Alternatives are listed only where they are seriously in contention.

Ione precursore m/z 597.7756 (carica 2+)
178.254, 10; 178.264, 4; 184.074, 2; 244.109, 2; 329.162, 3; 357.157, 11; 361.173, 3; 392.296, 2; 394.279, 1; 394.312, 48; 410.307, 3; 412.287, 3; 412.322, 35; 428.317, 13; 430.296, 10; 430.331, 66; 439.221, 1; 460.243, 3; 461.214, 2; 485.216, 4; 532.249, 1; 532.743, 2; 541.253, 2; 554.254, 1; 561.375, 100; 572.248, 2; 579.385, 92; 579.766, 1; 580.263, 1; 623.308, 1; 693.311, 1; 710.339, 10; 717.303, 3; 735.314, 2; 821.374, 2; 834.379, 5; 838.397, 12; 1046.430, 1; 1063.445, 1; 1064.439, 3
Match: (ac)-AGWQSYVDNL
Reliability: good, 90%
Other possibilities: none
Modifications: acetylation on the N-terminus | Chemical formula: C54H75N13O18 | Bond coverage: 6 of 9 | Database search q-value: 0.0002 | Protein's organism: Homo sapiens | Order not shown by the fragments: A1-W3, D8-N9
Fragment assignments: 329.162 a(3) | 357.157 b(3) | 361.173 y(3) | 460.243 y(4) | 485.216 b(4) | 572.248 b(5) | 623.308 y(5) | 693.311 y(6)-17 | 710.339 y(6) | 717.303 b(6)-18 | 735.314 b(6) | 821.374 y(7)-17 | 834.379 b(7) | 838.397 y(7) | 1046.430 b(9)-17 | 1063.445 b(9)

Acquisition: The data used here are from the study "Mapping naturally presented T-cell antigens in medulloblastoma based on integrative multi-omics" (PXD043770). Organism: Homo sapiens. Measurement was carried out with no protease digestion. Instrument = Orbitrap Fusion Lumos; fragmentation = CID.